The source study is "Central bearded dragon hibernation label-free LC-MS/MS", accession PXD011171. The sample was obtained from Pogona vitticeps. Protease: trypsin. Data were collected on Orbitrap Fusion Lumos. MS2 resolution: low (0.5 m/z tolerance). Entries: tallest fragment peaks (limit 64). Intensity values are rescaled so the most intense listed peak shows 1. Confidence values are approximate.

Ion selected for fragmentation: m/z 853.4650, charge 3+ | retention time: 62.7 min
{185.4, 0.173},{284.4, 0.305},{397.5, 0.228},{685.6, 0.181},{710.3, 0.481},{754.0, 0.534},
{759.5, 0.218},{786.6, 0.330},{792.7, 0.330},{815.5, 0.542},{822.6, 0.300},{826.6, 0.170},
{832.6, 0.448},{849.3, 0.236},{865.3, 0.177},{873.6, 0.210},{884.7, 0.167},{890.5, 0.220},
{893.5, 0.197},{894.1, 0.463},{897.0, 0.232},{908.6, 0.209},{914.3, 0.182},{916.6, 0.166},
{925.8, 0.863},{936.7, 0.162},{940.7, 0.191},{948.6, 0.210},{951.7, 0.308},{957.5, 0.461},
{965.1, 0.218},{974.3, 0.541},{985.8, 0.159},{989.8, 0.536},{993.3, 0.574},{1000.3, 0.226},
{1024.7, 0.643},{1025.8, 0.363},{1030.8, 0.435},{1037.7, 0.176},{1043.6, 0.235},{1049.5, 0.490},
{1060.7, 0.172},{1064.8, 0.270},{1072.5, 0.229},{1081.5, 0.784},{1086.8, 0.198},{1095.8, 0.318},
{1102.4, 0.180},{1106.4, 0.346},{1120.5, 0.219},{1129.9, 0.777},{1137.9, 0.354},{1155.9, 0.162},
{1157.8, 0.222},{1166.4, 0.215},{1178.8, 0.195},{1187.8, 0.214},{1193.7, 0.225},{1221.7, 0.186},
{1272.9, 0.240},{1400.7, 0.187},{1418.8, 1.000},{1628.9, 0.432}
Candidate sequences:
1. ALVILAKGAEEMETVIPTDVM(+15.99)RR | 80%
2. ALVILAKGAEEM(+15.99)ETVIPTDVMRR | 10%
Same sequence; the site is what is uncertain.
Protein match: protein deglycase (PARK7, A0A6J0U6X8)
Residues: 6-28
Assigned peaks (first sequence):
b2	185.4
b3	284.4
b4 or y6++	397.5
y20+++	759.5
y7	890.5
y15++	897.0
y16-H2O++	916.6
y16++	925.8
b10-H2O	948.6
y17++	989.8
y18++	1024.7
y19++	1081.5
b11	1095.8
y9	1102.4
y20++	1137.9
y21-H2O++	1178.8
y21++	1187.8